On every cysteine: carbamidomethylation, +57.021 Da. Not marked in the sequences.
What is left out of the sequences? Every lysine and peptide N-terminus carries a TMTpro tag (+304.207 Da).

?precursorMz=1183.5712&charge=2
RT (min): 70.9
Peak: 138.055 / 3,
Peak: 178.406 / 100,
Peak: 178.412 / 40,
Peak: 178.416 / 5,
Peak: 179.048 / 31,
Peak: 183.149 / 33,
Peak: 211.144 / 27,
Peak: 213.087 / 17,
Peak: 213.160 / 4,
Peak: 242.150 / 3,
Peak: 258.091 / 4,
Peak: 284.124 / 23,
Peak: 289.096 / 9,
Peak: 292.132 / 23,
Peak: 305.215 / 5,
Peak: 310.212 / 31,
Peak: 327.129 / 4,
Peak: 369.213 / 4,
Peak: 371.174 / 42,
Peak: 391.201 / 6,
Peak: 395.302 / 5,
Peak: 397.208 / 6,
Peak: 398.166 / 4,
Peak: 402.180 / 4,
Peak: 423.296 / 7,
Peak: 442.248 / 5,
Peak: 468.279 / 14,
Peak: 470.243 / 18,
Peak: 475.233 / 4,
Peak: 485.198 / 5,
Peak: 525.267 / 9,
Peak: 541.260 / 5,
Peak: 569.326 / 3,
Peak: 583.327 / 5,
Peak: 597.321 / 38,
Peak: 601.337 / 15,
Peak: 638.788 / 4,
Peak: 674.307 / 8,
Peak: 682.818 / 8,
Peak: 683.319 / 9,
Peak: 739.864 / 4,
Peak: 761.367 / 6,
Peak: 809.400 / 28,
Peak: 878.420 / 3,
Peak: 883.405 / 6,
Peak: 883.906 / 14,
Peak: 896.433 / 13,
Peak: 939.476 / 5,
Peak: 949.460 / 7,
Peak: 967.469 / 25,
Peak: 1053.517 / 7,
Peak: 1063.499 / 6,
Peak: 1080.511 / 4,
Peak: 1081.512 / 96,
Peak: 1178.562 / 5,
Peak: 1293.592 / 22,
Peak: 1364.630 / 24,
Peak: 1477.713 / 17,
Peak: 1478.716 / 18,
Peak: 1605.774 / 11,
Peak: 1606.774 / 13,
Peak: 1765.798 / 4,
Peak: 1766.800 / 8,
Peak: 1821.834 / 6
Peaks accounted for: y1 = 179.048; PI-CO internal = 183.149; PI internal = 211.144; PD internal = 213.087; IV internal = 213.160; LQ internal = 242.150; CP internal = 258.091; PDA internal = 284.124; QC internal = 289.096; y2 = 292.132; whole tag = 305.215; PIV internal = 310.212; NPD internal = 327.129; CPI internal = 371.174; y3 = 391.201; PDAL internal = 397.208; ANPD internal = 398.166; LQC internal = 402.180; PIVL internal = 423.296; b1 = 468.279; CPIV internal = 470.243; PDSAN internal = 485.198; PDALQ internal = 525.267; a2 = 569.326; b2 = 597.321; y5 = 601.337; y6 = 761.367; b4 = 809.400; b5-H2O = 878.420; b5 = 896.433; a6 = 939.476; b6-H2O = 949.460; b6 = 967.469; a7 = 1053.517; b7-H2O = 1063.499; b7 = 1081.512; b8 = 1178.562; b9 = 1293.592; b10 = 1364.630; b11 = 1477.713; b11 isotope = 1478.716; b12 = 1605.774; b12 isotope = 1606.774; b13 = 1765.798
Possible peptides:
1. YEPDSANPDALQCPIVLC 0.99
Calculated mass: 2365.1255 Da
Explained intensity: 74%
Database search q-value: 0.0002
Protein match: RNA cytosine C(5)-methyltransferase NSUN2 (NSUN2, Q08J23)
Taxon: Homo sapiens
Precursor neutral mass: 2365.128 Da
Residues the ladder does not order: P3-D4, P14-I15

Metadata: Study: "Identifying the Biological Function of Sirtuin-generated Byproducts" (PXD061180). Organism of origin: Homo sapiens. Sample conditions: strain: HCT116; material: cell lysate; extract: soluble fraction after 48-58 °C heat gradient; multiplexed treatments: water control, O-acetyl-ADP-ribose, ADP-ribose, nicotinamide, NAD, AMP (1 mM each). Digestion protease: trypsin. Acquisition: HCD on Orbitrap Fusion Lumos.